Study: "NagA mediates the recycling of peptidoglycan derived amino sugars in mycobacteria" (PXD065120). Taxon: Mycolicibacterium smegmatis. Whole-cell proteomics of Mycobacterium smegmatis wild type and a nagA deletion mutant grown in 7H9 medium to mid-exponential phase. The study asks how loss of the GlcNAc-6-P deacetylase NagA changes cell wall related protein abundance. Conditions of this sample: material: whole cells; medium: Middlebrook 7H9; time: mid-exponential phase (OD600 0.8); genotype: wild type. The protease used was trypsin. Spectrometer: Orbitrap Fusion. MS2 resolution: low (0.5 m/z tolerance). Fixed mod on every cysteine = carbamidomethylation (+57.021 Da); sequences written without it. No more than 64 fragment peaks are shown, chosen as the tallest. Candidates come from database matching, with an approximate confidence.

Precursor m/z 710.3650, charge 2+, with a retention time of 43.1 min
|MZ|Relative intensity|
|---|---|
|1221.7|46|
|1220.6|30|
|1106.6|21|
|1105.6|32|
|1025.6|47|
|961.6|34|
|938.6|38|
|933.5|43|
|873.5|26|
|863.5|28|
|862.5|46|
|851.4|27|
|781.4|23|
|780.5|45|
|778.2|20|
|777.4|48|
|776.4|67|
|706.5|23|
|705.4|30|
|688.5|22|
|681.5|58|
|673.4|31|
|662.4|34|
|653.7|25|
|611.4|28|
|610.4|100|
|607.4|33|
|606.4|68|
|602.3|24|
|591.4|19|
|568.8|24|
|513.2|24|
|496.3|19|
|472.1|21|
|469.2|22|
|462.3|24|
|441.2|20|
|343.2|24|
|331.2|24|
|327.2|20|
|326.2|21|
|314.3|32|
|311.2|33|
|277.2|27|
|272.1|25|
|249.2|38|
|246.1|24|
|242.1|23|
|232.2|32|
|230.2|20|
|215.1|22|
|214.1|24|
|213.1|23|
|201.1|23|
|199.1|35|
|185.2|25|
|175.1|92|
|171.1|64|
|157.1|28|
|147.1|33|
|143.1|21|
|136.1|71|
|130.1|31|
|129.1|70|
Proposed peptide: GSSYSSAVAPGLPAR 0.99
Chemical formula: C61H98N18O21
Monoisotopic mass: 1418.7154 Da
Mass error: +0.0 ppm
Bonds covered: 10 of 14
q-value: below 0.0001
Source protein: Immunogenic protein MPB64/MPT64 (MSMEG_1051, A0QRB0)
Precursor neutral mass: 1418.715 Da
Order not fixed by the main ion series: G1-S3, P10-L12
Interpreted peaks: 136.1 -> imm(Y); 157.1 -> y1-H2O; 175.1 -> y1; 214.1 -> b3-H2O; 232.2 -> b3; 246.1 -> y2; 326.2 -> y3-NH3; 343.2 -> y3; 496.3 -> y5-NH3; 513.2 -> y5 or y11++; 610.4 -> y6; 611.4 -> y6 13C; 681.5 -> y7; 780.5 -> y8; 781.4 -> y8 13C; 851.4 -> y9; 938.6 -> y10; 1025.6 -> y11